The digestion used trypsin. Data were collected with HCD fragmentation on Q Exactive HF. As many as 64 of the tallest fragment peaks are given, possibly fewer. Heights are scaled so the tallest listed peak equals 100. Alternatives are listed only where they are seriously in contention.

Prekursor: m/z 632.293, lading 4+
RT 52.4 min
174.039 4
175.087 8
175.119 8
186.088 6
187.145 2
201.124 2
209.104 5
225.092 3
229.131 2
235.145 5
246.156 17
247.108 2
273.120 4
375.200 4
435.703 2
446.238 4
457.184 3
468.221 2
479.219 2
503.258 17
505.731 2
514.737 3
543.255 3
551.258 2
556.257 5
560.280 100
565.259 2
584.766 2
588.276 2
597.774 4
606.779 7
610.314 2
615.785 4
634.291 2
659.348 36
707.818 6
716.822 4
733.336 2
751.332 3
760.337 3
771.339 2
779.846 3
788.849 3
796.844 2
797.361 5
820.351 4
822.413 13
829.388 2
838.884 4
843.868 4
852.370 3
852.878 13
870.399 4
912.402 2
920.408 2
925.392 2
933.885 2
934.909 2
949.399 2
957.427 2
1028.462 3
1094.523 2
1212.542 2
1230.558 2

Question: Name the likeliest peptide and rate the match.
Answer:
1. NNYRNAHSATTW(+15.99)SGQYVGGAEAR, high

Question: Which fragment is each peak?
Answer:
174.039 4 ?
175.087 8 ?
175.119 8 y1
186.088 6 internal-NA
187.145 2 ?
201.124 2 ?
209.104 5 internal-AH
225.092 3 ?
229.131 2 y2-NH3
235.145 5 ?
246.156 17 y2
247.108 2 ?
273.120 4 internal-SGQ
375.200 4 y3
435.703 2 b7^2
446.238 4 y4
457.184 3 ?
468.221 2 ?
479.219 2 b8^2
503.258 17 y5
505.731 2 b9-H2O^2
514.737 3 b9^2
543.255 3 y6-NH3
551.258 2 ?
556.257 5 b10-H2O^2
560.280 100 y6
565.259 2 b10^2
584.766 2 ?
588.276 2 ?
597.774 4 ?
606.779 7 b11-H2O^2
610.314 2 ?
615.785 4 b11^2
634.291 2 ?
659.348 36 y7
707.818 6 b12-H2O^2
716.822 4 b12^2
733.336 2 b6
751.332 3 b13-H2O^2
760.337 3 b13^2
771.339 2 ?
779.846 3 b14-H2O^2
788.849 3 b14^2
796.844 2 ?
797.361 5 ?
820.351 4 ?
822.413 13 y8
829.388 2 ?
838.884 4 ?
843.868 4 b15-H2O^2
852.370 3 ?
852.878 13 b15^2
870.399 4 b7
912.402 2 ?
920.408 2 ?
925.392 2 ?
933.885 2 ?
934.909 2 ?
949.399 2 ?
957.427 2 b8
1028.462 3 b9
1094.523 2 y11
1212.542 2 b11-H2O
1230.558 2 b11

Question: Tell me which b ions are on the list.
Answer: b6, b7, b8, b9, b10, b11, b12, b13, b14 and b15.